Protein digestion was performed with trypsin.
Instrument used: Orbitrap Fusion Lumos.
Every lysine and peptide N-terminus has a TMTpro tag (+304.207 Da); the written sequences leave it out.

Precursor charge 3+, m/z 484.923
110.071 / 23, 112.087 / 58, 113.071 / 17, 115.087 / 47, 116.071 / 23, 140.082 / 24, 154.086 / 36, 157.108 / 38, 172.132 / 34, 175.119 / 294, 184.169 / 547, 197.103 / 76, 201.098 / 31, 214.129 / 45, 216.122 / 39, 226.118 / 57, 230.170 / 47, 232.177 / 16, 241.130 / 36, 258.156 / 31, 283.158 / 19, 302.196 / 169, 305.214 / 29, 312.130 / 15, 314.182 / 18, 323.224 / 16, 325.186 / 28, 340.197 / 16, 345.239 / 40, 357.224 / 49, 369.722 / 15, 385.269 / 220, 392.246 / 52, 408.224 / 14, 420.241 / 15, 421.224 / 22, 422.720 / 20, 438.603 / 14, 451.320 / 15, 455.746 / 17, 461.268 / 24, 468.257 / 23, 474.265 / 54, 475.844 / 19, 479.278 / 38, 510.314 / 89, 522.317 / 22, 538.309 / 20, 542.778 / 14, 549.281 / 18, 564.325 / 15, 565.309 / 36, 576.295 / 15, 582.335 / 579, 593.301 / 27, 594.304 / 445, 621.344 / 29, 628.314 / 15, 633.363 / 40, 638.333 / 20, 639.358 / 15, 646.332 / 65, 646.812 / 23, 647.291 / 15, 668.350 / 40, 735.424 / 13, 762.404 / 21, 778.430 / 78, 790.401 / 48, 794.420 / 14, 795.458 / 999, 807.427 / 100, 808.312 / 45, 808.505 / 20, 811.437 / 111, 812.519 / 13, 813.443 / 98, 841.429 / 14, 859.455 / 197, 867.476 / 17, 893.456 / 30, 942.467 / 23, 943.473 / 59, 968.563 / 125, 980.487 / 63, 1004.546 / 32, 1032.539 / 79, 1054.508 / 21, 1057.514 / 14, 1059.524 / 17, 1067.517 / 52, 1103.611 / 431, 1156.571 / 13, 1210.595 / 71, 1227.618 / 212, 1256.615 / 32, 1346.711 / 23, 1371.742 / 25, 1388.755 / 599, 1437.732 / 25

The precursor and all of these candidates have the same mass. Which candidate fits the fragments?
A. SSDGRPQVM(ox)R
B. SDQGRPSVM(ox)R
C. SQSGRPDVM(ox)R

The answer is A. Matching b and y ions: 10 for A, 4 for B and 4 for C.

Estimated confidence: confident
Peak identities:
- imm. R-NH3, 112.087
- y1-H2O, 157.108
- y1, 175.119
- y2-CH4SO, 258.156
- tag ion, 305.214
- y3-CH4SO, 357.224
- b1, 392.246
- y3, 421.224
- b2-H2O, 461.268
- b2, 479.278
- y4, 549.281
- b3-H2O, 576.295
- y5-CH4SO, 582.335
- b3, 594.304
- y5, 646.332
- b5-NH3, 790.401
- y7-CH4SO, 795.458
- b5, 807.427
- y7, 859.455
- a7, 1004.546
- b7, 1032.539